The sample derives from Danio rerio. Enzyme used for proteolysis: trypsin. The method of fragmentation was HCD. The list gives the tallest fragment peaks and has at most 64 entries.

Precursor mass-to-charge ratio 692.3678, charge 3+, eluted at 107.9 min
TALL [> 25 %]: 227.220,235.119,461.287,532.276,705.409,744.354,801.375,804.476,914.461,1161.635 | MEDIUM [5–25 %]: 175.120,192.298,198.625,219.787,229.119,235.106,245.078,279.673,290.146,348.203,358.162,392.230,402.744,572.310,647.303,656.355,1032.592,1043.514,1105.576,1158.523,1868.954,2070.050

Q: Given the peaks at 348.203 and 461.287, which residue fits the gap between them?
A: The step is 113.084; leucine or isoleucine (L/I) has residue mass 113.084 and matches it.

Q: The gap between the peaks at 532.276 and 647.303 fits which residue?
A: Here the gap is 115.027, a match for aspartate (D) with its residue mass of 115.027.

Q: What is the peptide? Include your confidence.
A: {"PHIIPFVLDEIGPDIEDR": "99%"}

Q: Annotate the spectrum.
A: y1+ 175.120; y2+ 290.146; y4+ 532.276; y5+ 647.303; y6+ 744.354; y7+ 801.375; y8+ 914.461; y9+ 1043.514; y10+ 1158.523; b2+ 235.119; b3+ 348.203; b4+ 461.287; b5++ 279.673; b6+ 705.409; b7+ 804.476; b7++ 402.744; b9+ 1032.592; b10+ 1161.635; b10-H2O++ 572.310; int(LD) 229.119; int(DE) 245.078; int(LDE) 358.162

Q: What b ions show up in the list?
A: b2, b3, b4, b5, b6, b7, b9 and b10.

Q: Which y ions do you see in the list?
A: y1, y2, y4, y5, y6, y7, y8, y9 and y10.